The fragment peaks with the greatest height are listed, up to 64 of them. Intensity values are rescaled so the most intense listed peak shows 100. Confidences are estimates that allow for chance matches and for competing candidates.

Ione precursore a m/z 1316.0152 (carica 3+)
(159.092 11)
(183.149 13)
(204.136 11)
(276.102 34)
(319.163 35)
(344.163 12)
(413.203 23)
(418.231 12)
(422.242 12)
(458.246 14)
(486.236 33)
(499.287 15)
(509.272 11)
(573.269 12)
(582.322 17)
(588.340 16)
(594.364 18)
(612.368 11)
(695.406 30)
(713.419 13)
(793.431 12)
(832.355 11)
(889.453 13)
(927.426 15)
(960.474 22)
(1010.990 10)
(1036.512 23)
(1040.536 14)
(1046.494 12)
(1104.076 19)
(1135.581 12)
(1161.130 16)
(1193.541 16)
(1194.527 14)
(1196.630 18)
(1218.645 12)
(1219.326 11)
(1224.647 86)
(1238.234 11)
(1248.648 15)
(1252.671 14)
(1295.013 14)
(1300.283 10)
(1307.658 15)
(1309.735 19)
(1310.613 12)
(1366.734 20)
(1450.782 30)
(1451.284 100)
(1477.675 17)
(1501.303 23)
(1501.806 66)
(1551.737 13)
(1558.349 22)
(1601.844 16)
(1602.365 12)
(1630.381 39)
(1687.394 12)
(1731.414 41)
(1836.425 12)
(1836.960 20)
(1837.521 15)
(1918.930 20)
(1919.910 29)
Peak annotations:
793.431: y6
1036.512: y8
1135.581: y9
1248.648: y10
1104.076: y19++
1252.671: y22++
1366.734: y24++
1450.782: y26++
1501.303: y27++
1687.394: y31++
276.102: b3
486.236: b5
573.269: b6
832.355: b9
1046.494: b11
422.242: b5-CH4SO
509.272: b6-CH4SO
927.426: b10-H2O
458.246: a5
413.203: internal PLSD
1451.284: y26++ iso1
1501.806: y27++ iso1
First choice: AGM[+15.9949]PLSDGSITPADILAIKGPSAVQQYLVNEVQEVYR
Chance of being right: 0.90
PTMs: oxidation on M3 | Elemental formula: C174H281N45O57S | Error: +1.1 ppm | Explained intensity: 40% | Cleavages seen: 13 of 36 | Protein: DNA-directed RNA polymerase subunit beta' (rpoC, F0RA29) | Protein's organism: Cellulophaga lytica

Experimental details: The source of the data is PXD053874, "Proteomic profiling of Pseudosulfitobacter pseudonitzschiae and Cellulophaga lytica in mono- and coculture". Species in the dataset: Cellulophaga lytica and Pseudosulfitobacter pseudonitzschiae. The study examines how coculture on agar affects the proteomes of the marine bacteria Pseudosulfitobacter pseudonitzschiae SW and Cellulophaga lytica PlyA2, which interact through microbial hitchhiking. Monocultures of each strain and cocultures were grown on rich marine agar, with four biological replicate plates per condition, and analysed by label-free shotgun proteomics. Sample conditions: material: cells from agar colonies; medium: RMAR agar (1.2% agar). Protein cleavage by trypsin. Setup: Orbitrap Exploris 480, HCD.